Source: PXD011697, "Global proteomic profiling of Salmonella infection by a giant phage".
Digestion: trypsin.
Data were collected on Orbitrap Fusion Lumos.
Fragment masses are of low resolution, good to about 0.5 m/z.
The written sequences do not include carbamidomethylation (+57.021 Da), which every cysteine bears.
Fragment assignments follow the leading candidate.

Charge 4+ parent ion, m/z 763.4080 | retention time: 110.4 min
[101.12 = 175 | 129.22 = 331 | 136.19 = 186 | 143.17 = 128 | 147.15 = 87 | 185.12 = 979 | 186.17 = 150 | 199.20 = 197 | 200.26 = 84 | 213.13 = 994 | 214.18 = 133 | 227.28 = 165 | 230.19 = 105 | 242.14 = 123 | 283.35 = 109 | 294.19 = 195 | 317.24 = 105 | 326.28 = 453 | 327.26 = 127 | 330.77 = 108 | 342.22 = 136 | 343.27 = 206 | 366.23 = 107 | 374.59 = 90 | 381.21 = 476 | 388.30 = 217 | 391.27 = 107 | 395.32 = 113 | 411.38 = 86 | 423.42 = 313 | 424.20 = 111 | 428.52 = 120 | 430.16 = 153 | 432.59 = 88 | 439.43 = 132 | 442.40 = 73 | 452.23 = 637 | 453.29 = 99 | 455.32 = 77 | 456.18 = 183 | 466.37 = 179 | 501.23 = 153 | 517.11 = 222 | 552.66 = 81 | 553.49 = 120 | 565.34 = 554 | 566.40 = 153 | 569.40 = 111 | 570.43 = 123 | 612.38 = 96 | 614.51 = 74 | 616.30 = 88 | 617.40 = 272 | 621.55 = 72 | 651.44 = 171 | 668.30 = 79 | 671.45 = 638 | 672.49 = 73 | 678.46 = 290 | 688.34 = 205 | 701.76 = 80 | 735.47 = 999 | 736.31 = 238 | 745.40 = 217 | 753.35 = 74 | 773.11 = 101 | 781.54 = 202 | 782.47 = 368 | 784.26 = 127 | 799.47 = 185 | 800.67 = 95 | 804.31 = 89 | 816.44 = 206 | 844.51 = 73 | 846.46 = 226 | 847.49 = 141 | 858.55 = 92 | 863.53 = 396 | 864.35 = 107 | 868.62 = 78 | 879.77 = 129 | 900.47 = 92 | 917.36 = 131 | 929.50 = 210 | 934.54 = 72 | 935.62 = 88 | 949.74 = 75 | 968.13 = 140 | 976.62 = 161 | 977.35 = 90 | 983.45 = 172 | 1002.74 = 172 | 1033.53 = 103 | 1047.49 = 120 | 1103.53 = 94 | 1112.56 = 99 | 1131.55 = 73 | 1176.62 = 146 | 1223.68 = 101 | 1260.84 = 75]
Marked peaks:
147.15 → y1
294.19 → y2
381.21 → y3
452.23 → y4
565.34 → y5
283.35 → y5++
678.46 → y6
735.47 → y7
863.53 → y8
976.62 → y9
1047.49 → y10
1176.62 → y11
784.26 → y15++
213.13 → b2
326.28 → b3
439.43 → b4
668.30 → b6
781.54 → b7
868.62 → b8
1002.74 → b18++
129.22 → y1-H2O
846.46 → y8-NH3
651.44 → b6-NH3
185.12 → a2
411.38 → a4
136.19 → imm Y
453.29 → y4 iso1
566.40 → y5 iso1
736.31 → y7 iso1
847.49 → y8-NH3 iso1
864.35 → y8 iso1
Sequence: VLLLDNLSDYIKPGM(+15.99)SVEAIQGIIASM(+15.99)K
Estimated confidence: 99%
Modified residues: oxidation on M15 and oxidation on M27; Molecular formula: C135H228N32O43S2; Theoretical neutral mass: 3049.6079 Da; Share of listed intensity explained: 49%; Bond coverage: 18 of 27; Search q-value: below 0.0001; Precursor neutral mass: 3049.603 Da; Residues the ladder does not order: V1-L2, D5-N6, D9-P13, G14-V17